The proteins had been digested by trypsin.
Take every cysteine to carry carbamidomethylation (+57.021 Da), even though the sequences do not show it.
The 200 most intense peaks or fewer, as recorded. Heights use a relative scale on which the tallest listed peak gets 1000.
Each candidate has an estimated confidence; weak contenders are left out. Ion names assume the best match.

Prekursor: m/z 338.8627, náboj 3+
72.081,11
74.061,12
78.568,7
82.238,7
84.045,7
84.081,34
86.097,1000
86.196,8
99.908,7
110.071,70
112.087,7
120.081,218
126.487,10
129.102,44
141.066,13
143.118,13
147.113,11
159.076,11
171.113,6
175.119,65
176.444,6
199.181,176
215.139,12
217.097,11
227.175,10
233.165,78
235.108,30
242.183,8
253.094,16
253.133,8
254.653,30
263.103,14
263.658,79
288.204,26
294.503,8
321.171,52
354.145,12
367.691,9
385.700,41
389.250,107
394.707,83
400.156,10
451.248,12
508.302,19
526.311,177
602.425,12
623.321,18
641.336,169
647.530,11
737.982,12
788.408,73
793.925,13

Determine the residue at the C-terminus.
It is arginine (R).

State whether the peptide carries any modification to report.
No reportable modification.

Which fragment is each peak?
y1 +R: 175.119
y2 +I: 288.204
y3 +T: 389.250
y4 +H: 526.311
y4 2+: 263.658
y5 +D: 641.336
y5 2+: 321.171
y6 +F: 788.408
y6 2+: 394.707
y7 2+ +I: 451.248
b2 +II: 227.175
y4-H2O: 508.302
y4-H2O 2+: 254.653
y5-H2O: 623.321
y6-H2O 2+: 385.700
a2: 199.181
int. TI: 215.139
int. FD-CO: 235.108
int. DH: 253.094
int. FD: 263.103
Imm-T: 74.061
Imm-L/I: 86.097
Imm-H: 110.071
Imm-R-NH3: 112.087
Imm-F: 120.081

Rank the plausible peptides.
IIFDHTIR, 99%

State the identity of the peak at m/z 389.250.
Ion: y3. m/z: 389.250. Corresponds to the last 3 residues (TIR), charge 1+.

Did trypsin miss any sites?
Missed cleavages: none.